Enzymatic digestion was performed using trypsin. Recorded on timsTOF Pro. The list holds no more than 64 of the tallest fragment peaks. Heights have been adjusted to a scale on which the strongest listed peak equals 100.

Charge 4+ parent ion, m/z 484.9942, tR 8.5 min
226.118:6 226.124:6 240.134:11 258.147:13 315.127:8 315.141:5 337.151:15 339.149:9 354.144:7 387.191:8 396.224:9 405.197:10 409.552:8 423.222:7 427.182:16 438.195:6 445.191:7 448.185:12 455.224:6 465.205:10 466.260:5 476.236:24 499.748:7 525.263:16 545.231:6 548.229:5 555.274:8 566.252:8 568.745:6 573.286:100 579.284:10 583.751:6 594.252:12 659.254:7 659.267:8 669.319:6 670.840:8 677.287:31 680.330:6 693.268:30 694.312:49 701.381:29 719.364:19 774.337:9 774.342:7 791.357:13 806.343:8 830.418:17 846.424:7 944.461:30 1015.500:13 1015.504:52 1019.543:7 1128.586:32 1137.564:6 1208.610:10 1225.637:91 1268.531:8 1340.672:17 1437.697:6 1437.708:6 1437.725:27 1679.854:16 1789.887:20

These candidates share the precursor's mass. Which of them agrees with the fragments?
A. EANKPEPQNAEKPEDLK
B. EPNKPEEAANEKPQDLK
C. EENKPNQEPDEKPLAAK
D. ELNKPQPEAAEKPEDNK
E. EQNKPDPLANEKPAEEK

Choice E (EQNKPDPLANEKPAEEK). The number of matched b and y ions is 2 for A, 1 for B, 1 for C, 0 for D and 14 for E.

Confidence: 0.99
Ions assigned:
* 258.147 = y2-H2O
* 315.127 = internal-ANE
* 354.144 = b3-H2O
* 387.191 = y3-H2O
* 396.224 = internal-PLAN
* 405.197 = y3
* 423.222 = internal-PDPL
* 427.182 = internal-PAEE
* 455.224 = internal-NKPD
* 476.236 = y4
* 499.748 = y9-NH3++
* 525.263 = internal-PLANE
* 555.274 = y5-H2O
* 573.286 = y5
* 579.284 = b5-H2O
* 670.840 = y12++
* 694.312 = b6-H2O
* 701.381 = y6
* 719.364 = y13++
* 791.357 = b7-H2O
* 830.418 = y7
* 944.461 = y8
* 1015.504 = y9
* 1128.586 = y10
* 1208.610 = y11-NH3
* 1225.637 = y11
* 1340.672 = y12
* 1437.725 = y13
* 1679.854 = y15
* 1789.887 = y16-H2O